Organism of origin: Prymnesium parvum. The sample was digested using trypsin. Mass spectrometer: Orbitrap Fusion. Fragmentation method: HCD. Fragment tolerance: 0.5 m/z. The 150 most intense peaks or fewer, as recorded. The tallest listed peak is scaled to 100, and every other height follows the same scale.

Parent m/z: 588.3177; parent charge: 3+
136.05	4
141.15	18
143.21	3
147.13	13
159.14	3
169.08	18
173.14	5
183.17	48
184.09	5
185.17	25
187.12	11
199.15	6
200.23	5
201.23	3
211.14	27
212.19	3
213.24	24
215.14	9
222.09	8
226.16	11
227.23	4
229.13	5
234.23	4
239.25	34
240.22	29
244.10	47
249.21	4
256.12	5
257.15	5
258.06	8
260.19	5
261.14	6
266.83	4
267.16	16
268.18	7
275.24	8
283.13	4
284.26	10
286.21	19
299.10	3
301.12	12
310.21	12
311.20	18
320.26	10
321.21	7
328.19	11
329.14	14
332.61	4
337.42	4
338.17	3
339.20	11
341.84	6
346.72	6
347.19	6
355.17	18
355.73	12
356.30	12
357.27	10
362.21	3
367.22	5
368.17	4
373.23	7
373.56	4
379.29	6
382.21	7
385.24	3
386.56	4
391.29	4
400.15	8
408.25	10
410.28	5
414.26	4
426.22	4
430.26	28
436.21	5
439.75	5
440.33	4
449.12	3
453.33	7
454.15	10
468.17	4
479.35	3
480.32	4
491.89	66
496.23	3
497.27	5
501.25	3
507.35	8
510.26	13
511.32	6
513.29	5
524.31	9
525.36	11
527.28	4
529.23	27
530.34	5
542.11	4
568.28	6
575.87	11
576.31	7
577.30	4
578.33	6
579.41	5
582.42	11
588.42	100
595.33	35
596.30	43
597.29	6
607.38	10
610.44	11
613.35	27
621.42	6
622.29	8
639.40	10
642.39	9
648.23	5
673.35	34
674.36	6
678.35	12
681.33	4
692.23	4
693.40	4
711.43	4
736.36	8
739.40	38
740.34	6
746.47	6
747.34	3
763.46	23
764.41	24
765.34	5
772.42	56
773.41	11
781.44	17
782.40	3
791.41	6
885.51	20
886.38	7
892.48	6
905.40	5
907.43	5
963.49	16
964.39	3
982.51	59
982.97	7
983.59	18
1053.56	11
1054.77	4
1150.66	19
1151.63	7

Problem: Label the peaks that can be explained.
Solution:
147.13	y1
244.10	y2
373.23	y3
510.26	y4
673.35	y5
772.42	y6
885.51	y7
982.51	y8
491.89	y8(2+)
1053.56	y9
527.28	y9(2+)
1150.66	y10
575.87	y10(2+)
257.15	b2
613.35	b6
355.73	b7(2+)
781.44	b8
391.29	b8(2+)
439.75	b9(2+)
226.16	y2-18
355.17	y3-18
339.20	b3-17
524.31	b5-18
595.33	b6-18
596.30	b6-17
763.46	b8-18
582.42	parent-18(3+)
136.05	immonium Y
511.32	y4 M+1
597.29	b6-17 M+1
674.36	y5 M+1
773.41	y6 M+1
782.40	b8 M+1
886.38	y7 M+1
1151.63	y10 M+1

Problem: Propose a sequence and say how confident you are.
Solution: QKVDAAPAPIVYHEPK, 99%

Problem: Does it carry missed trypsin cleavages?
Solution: 1 missed, following K2.